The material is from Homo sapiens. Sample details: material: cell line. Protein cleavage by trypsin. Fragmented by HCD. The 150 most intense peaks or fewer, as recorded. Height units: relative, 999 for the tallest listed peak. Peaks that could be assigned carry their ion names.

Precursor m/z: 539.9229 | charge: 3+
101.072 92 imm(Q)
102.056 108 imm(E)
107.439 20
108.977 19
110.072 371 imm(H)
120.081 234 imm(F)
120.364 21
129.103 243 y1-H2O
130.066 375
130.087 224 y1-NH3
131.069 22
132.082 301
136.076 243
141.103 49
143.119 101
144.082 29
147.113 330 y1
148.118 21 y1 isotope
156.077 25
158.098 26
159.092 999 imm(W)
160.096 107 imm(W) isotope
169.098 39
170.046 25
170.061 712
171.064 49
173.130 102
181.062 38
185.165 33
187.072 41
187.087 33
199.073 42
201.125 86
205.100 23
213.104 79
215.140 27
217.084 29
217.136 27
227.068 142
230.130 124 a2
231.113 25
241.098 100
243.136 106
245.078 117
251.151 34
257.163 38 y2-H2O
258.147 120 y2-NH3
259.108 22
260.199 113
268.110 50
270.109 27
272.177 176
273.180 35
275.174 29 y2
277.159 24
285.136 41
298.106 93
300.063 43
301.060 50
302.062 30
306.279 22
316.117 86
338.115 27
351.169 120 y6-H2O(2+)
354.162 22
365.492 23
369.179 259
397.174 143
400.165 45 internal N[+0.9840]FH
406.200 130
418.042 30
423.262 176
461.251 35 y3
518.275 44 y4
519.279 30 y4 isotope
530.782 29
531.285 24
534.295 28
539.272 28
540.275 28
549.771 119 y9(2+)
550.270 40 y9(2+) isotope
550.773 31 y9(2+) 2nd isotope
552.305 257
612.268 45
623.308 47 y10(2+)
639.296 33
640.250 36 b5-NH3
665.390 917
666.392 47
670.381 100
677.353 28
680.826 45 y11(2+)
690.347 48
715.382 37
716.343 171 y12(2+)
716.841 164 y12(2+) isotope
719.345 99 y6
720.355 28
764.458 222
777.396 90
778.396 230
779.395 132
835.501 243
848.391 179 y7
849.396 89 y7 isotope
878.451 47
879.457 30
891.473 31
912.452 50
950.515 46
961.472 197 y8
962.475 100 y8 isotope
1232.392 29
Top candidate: WAN[+0.9840]FHLENSGWQK, 99%
Precursor error: +6.0 ppm
Share of listed intensity explained: 38%
Bond coverage: 11 of 12
Source protein: Plastin-3 (PLS3, P13797)
Location: 276-288
Taxon: Homo sapiens